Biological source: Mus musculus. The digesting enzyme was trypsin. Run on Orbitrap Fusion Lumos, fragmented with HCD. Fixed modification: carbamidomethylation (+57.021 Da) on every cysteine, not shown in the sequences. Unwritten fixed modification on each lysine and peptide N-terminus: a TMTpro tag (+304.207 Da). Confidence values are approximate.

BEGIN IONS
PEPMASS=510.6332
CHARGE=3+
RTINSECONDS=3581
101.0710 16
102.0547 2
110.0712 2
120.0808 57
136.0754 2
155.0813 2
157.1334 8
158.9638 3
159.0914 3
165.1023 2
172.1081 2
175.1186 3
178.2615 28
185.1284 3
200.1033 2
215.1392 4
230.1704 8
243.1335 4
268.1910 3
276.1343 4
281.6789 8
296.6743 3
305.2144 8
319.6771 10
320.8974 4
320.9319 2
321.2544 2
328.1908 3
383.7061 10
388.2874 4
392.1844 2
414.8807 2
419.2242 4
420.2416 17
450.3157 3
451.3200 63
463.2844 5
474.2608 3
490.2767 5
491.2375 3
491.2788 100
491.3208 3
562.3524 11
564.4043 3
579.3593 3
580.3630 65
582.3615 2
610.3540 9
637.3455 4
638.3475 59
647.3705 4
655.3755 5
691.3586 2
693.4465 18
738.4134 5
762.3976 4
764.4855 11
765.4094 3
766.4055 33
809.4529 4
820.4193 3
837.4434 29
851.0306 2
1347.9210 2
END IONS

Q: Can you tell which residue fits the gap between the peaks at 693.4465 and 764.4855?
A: The distance between the peaks is 71.0390, which fits the residue mass of alanine (A), 71.0371.

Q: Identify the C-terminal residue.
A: Lysine (K)

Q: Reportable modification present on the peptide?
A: No modifications to list.

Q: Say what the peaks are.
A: y1 +K 451.3200, y2 +E 580.3630, y3 +L 693.4465, y4 +A 764.4855, b1 +D 420.2416, b2 +A 491.2788, b3 +F 638.3475, b4 +Q 766.4055, b5 +A 837.4434, y2-H2O 562.3524, y2-H2O++ 281.6789, b5-NH3 820.4193, a2 463.2844, a3 610.3540, a4 738.4134, a5 809.4529, internal AL-CO 157.1334, internal QA-CO 172.1081, internal AL 185.1284, internal QA 200.1033, internal LE-CO 215.1392, internal LE 243.1335, internal FQ 276.1343, imm. Q 101.0710, imm. E 102.0547, imm. F 120.0808, cleaved tag 305.2144

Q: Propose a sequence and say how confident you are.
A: DAFQALEK - 99%

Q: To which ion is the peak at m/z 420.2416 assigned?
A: What appears at m/z 420.2416 is b1, namely the first residue (D), charge 1+.

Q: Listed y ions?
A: y1, y2, y3 and y4.

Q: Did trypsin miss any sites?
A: There are none.